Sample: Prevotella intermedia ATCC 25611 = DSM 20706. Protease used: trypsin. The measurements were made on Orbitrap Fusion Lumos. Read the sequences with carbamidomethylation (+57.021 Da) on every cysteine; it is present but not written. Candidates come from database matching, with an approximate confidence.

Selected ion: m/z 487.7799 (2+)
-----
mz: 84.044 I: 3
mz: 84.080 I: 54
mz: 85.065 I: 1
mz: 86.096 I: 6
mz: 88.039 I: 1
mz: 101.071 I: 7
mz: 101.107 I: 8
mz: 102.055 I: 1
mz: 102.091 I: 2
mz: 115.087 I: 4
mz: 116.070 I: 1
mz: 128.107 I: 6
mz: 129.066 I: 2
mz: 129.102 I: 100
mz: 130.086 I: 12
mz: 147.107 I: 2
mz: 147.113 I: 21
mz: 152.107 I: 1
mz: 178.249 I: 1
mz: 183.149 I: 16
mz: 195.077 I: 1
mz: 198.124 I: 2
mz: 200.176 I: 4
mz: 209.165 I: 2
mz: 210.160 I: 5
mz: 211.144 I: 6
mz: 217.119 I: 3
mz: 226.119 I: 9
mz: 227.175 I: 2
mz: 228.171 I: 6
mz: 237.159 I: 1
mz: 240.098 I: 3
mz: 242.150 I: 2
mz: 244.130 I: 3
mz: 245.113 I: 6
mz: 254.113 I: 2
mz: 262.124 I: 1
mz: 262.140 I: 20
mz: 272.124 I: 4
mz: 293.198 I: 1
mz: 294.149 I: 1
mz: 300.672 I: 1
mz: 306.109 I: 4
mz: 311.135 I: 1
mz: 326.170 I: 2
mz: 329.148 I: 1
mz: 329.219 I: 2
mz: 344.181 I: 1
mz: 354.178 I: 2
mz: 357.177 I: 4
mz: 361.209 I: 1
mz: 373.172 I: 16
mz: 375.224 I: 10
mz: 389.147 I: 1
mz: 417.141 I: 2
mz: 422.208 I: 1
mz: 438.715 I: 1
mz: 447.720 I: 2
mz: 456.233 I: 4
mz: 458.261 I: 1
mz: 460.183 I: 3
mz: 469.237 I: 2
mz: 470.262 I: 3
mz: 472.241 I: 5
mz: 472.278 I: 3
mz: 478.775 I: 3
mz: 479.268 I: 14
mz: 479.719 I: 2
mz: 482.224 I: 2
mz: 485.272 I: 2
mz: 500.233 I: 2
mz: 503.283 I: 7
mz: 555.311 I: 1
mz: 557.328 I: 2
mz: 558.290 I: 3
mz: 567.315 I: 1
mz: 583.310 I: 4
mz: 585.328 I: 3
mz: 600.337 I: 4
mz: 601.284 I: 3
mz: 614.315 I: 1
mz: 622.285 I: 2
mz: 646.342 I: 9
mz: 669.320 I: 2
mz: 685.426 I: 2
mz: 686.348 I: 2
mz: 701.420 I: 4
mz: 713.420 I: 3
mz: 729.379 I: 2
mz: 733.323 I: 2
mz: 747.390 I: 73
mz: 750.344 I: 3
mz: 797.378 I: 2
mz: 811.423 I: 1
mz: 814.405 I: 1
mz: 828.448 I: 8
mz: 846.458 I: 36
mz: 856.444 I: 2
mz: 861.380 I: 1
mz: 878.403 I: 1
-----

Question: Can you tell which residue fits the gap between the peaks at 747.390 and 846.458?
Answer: Spacing 99.068 -> valine (V), residue mass 99.068.

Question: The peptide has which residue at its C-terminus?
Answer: K, lysine.

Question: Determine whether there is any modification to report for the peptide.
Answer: Affirmative: methylation on E4.

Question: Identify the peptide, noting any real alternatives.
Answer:
1. KVTE[Methyl]QIDK, probability 0.90

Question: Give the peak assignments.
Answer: 84.044 is imm. Q-NH3, 84.080 is imm. K-NH3, 86.096 is imm. L/I, 88.039 is imm. D, 101.071 is imm. Q, 101.107 is a1, 129.102 is y1-H2O, 130.086 is y1-NH3, 147.113 is y1, 200.176 is a2, 210.160 is b2-H2O, 211.144 is b2-NH3, 228.171 is b2, 242.150 is int QI, 244.130 is y2-H2O, 245.113 is y2-NH3, 254.113 is int E[Methyl]Q-H2O, 262.140 is y2, 272.124 is int E[Methyl]Q, 300.672 is b5²⁺, 326.170 is int VTE[Methyl]-H2O, 329.219 is b3, 344.181 is int VTE[Methyl], 357.177 is int QID, 373.172 is int TE[Methyl]Q, 375.224 is y3, 472.241 is int VTE[Methyl]Q, 472.278 is b4, 478.775 is precursor-H2O²⁺, 479.268 is precursor-NH3²⁺, 485.272 is y4-H2O, 500.233 is int E[Methyl]QID, 503.283 is y4, 583.310 is b5-NH3, 600.337 is b5, 646.342 is y5, 685.426 is a6, 713.420 is b6, 729.379 is y6-H2O, 747.390 is y6, 811.423 is b7-NH3, 828.448 is b7, 846.458 is y7

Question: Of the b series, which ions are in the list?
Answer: b2, b3, b4, b5, b6 and b7.

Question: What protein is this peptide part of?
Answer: Hydrophobe/amphiphile efflux-1 family RND transporter (CTM46_04675, A0A2D3LJT1), residues 590 to 597 (shared; other genes: 11).

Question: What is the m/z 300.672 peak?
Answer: mz=300.672; ion=b5²⁺; description=the first 5 residues (KVTEQ), charge 2+